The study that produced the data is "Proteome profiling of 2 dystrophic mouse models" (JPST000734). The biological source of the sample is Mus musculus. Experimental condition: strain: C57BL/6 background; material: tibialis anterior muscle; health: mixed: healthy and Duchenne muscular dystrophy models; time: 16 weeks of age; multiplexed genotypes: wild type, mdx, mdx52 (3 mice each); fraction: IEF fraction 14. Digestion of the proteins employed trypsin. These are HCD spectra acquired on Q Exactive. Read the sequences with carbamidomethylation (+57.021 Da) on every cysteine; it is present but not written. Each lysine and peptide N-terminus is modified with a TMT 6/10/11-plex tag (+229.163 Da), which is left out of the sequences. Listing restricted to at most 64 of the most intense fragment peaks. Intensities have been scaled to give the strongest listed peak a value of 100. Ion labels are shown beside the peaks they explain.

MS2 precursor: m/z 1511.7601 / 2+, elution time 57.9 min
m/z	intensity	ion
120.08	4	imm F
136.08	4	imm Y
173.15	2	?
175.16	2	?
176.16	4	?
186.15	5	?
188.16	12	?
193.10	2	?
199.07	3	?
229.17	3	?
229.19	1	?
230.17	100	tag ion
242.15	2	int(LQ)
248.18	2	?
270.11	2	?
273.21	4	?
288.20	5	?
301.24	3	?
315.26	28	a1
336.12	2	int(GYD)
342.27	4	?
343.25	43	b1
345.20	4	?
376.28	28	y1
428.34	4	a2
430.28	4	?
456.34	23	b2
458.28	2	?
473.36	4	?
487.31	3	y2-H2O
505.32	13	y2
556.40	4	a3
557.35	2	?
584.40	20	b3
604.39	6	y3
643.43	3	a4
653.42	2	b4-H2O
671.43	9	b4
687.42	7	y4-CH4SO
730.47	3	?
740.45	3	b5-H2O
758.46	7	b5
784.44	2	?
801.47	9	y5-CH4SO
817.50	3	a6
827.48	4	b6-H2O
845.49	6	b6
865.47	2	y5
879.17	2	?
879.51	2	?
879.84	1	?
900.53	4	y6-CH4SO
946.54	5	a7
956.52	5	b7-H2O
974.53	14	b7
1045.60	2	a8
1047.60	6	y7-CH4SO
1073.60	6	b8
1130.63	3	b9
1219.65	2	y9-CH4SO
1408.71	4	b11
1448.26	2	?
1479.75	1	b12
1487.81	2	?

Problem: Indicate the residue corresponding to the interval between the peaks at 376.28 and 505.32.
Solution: Observed 129.04, residue mass 129.04, matched to glutamate (E).

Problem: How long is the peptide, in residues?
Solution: 23 residues long.

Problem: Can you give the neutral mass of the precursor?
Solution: The value is 3021.506 Da, the product of (m/z − 1.00728) and 2.

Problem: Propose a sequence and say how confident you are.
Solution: ILQSSSEVGYDAM[Oxidation]LGDFVNM[Oxidation]VEK
How sure: firm, 99%

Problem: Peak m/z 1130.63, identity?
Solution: m/z 1130.63 represents b9, namely the first 9 residues (ILQSSSEVG), charge 1+.

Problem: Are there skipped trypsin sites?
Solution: No.

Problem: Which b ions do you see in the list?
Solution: b1, b2, b3, b4, b5, b6, b7, b8, b9, b11 and b12.

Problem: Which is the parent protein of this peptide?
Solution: 60 kDa heat shock protein, mitochondrial (Hspd1, P63038), residues 494 to 516.